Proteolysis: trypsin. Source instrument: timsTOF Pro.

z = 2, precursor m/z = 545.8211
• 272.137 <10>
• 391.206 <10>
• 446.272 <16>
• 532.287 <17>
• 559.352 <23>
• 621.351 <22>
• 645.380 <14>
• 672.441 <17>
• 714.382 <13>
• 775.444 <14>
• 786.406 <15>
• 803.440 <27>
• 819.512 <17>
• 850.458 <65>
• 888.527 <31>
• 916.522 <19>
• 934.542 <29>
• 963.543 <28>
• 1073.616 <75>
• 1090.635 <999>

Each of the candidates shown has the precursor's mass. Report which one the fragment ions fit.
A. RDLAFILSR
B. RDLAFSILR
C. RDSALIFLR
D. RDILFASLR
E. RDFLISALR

E.

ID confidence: 99%
Peak assignments: 1090.635 is precursor | 888.527 is a8 | 934.542 is y8 | 803.440 is b7 | 559.352 is y5 | 916.522 is b8 | 532.287 is b4 | 672.441 is y6 | 819.512 is y7 | 446.272 is y4 | 786.406 is b7-NH3 | 775.444 is a7 | 645.380 is b5 | 714.382 is b6-H2O | 272.137 is b2 | 391.206 is a3